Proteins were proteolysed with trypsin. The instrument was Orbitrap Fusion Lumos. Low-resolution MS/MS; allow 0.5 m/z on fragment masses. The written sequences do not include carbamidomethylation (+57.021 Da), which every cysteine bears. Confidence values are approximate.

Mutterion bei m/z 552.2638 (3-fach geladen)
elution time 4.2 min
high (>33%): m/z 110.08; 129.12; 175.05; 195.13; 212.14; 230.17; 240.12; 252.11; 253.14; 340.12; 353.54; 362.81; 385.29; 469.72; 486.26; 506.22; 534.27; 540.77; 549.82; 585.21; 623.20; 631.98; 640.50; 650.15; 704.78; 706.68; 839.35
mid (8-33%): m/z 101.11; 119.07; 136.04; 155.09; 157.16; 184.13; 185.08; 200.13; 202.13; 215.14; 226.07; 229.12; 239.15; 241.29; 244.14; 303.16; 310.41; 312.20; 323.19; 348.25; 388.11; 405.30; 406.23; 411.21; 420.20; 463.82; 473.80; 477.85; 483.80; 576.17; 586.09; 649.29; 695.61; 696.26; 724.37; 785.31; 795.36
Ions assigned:
175.05: y1
385.29: y3
623.20: y5
312.20: y5 2+
724.37: y6
839.35: y7
420.20: y7 2+
477.85: y8 2+
506.22: y9 2+
549.82: y10 2+
649.29: y12 2+
129.12: b2
230.17: b3
101.11: a2
202.13: a3
486.26: y4 or b5
585.21: b12 2+ or y11 2+
110.08: Imm-H
Possible peptides:
1) GATQQASGDDTHTPLR [0.99]
PTMs: none; Formula: C66H107N23O27; Error: -0.7 ppm; Intensity explained: 39%